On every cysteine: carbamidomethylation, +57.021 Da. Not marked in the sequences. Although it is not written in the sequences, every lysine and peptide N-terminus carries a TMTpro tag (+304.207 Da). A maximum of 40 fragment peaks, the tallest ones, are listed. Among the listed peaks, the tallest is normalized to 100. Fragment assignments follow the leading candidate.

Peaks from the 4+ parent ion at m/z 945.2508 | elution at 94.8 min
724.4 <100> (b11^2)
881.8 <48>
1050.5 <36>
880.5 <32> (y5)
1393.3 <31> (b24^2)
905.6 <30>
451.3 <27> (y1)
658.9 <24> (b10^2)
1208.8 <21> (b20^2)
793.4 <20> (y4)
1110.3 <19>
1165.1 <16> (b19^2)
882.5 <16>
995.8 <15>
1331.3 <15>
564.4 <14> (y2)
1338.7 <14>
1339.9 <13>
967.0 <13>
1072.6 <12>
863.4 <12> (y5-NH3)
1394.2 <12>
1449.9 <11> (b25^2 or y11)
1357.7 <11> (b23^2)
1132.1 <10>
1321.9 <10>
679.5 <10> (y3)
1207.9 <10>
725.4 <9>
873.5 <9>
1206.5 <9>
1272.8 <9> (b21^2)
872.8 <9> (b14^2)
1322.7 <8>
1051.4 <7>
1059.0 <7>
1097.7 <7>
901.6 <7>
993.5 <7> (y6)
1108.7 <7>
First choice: RSYSSSSGSLMPSLENLDLSQVAAISNDLK (0.99)
Mods: only the fixed ones; Elemental formula: C149[13C]14H271N39[15N]4O56S; Theoretical neutral mass: 3776.9752 Da; Error: -0.3 ppm; Share of listed intensity explained: 51%; Backbone bonds with an ion: 13 of 29; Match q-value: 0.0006; Taxon: Homo sapiens; Observed mass: 3776.974 Da; Order taken from the database: R1-L10, P12-L14, E15-L19, V22-A23

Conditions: The sample derives from Homo sapiens. Protein digestion was performed with trypsin. Mass spectrometer Orbitrap Eclipse, fragmentation CID. Fragment m/z values are accurate only to about 0.5.